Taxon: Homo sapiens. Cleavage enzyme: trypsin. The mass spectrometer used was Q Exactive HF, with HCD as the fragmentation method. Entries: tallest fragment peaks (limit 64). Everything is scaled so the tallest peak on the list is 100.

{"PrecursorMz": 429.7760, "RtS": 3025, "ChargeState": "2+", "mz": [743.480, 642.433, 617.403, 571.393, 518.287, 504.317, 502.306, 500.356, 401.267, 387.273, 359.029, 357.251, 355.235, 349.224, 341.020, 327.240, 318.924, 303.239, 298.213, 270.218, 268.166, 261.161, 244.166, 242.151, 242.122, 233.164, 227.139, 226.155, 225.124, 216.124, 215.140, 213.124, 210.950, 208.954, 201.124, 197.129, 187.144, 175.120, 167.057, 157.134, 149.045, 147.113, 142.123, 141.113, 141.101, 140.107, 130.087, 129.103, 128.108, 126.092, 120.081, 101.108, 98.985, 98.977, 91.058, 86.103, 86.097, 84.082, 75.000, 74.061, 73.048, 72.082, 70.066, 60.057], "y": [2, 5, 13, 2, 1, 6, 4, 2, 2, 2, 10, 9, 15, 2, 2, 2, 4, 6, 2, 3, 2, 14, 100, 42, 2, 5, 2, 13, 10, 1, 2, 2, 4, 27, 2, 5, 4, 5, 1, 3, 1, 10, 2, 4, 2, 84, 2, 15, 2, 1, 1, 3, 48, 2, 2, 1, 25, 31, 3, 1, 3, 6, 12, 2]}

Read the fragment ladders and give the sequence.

Taking the precursor at m/z 429.7760 with its charge of 2+, we get a neutral mass of 857.537 Da.

y series, C-terminal end first, starting from the mass of water plus a proton (19.018):
y1 147.113: +128.095 = K
y2 244.166: +97.053 = P
y3 357.251: +113.085 = L/I
y4 504.317: +147.066 = F
y5 617.403: +113.086 = L/I
MH+ - last y ion: 241.14 = a gap consistent with L/I + Q

b series, read from the N-terminus, beginning at a proton (1.007):
b2 242.151: +241.144 = a gap consistent with L/I + Q
b3 355.235: +113.084 = L/I
b4 502.306: +147.071 = F
Going from the last b ion to the whole peptide (MH+ minus water): 338.23 = unidentified residues

Together the steps give (241.144 Da)LFLPK, with each open stretch written as its mass. Read L as L or I.

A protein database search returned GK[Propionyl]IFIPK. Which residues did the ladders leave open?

GK[Propionyl] weighs 241.143, for the gap of 241.144.
Whole peptide: calculated 857.537 Da, measured 857.537.

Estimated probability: 90%
Fragment assignments: 70.07 Imm-P | 84.08 Imm-K-NH3 | 86.10 Imm-L/I | 101.11 Imm-K | 120.08 Imm-F | 129.10 y(1)-H2O | 130.09 y(1)-NH3 | 147.11 y(1) | 225.12 b(2)-NH3 | 226.16 y(2)-H2O | 227.14 y(2)-NH3 | 233.16 IF-CO internal | 242.15 b(2) | 244.17 y(2) | 261.16 IF internal | 270.22 K[Propionyl]I-CO internal | 298.21 K[Propionyl]I internal | 327.24 a(3) | 355.24 b(3) | 357.25 y(3) | 401.27 y(6) 2+ | 502.31 b(4) | 504.32 y(4) | 617.40 y(5)